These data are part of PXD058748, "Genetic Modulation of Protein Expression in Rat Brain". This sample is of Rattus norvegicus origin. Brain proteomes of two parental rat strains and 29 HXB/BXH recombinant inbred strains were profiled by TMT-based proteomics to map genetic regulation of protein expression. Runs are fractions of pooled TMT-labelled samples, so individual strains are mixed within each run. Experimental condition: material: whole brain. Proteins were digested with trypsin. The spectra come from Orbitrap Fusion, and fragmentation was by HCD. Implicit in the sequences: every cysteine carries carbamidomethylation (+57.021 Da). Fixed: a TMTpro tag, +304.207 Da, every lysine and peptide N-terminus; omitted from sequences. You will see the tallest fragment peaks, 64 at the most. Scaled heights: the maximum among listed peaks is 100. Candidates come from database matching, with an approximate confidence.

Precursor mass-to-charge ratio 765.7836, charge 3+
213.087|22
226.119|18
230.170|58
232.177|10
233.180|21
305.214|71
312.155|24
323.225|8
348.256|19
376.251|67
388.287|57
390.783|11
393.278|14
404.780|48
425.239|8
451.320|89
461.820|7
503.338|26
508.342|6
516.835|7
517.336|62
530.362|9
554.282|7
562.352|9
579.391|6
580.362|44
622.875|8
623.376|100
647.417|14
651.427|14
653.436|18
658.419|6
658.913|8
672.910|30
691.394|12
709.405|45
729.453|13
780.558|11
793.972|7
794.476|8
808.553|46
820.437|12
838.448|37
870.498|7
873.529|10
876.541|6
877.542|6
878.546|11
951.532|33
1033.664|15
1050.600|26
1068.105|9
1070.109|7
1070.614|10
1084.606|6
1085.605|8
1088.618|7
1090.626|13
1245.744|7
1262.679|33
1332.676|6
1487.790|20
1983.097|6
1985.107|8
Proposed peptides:
* AKPQPDVLEEEK (prob. 0.99)
Mods: only the fixed ones
Precursor error: -0.6 ppm
Protein: Transmembrane protein 192 (Tmem192, Q5U1Y0)
Position in protein: 200-211
Protein's organism: Rattus norvegicus
Interpreted peaks:
623.376 b6++
451.320 y1
305.214 intact tag
376.251 b1
517.336 b4++
404.780 b2++
808.553 b2
709.405 y3
580.362 y2
838.448 y4
1262.679 y8
951.532 y5
672.910 b7++
1050.600 y6
312.155 int PDV
213.087 int PD
1487.790 y10
348.256 a1
226.119 int PQ
1033.664 b4
729.453 b8++
691.394 y3-H2O
820.437 y4-H2O
780.558 a2
562.352 y2-H2O
530.362 int KP
794.476 b9++ iso1
425.239 int PDVL
1245.744 b6
793.972 b9++
554.282 int PDVLE
658.419 int KPQ